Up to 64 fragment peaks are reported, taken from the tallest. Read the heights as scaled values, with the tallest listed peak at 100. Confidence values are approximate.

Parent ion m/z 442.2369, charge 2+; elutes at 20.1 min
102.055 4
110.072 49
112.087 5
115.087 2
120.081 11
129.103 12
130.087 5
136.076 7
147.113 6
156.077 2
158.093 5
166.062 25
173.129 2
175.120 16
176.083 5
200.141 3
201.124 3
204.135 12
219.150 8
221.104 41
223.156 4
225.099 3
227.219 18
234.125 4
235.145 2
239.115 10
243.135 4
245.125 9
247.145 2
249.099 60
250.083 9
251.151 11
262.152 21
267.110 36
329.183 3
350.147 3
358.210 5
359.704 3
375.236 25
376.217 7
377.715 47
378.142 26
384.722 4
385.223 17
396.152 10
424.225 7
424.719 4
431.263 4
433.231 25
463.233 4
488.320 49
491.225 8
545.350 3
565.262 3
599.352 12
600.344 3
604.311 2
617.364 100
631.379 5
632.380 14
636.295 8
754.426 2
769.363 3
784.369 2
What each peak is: y1 +R = 175.120 | y2 +S = 262.152 | y3 +L = 375.236 | y4 +L = 488.320 | y5 +E = 617.364 | y6 +H = 754.426 | y6++ = 377.715 | b2 +EH = 267.110 | b3 +E = 396.152 | y1-NH3 = 158.093 | y2-NH3 = 245.125 | y3-NH3 = 358.210 | y5-H2O = 599.352 | b2-H2O = 249.099 | b3-H2O = 378.142 | b4-H2O = 491.225 | b5-H2O = 604.311 | a1 = 102.055 | a2 = 239.115 | precursor-H2O++ = 433.231 | int. LS-CO = 173.129 | int. LS = 201.124 | int. EL = 243.135 | immonium H = 110.072 | immonium R-NH3 = 112.087
Likeliest peptide: EHELLSR
Match confidence: tentative, 50%
Other possibilities: EHEIISR [tentative, 50%]
The sequence fits with Ile and with Leu.
Neutral mass: 882.459 Da

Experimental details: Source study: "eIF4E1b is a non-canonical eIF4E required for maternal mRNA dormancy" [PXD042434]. This sample is of Danio rerio origin. Proteolysis was carried out with trypsin. Spectra were acquired by HCD fragmentation.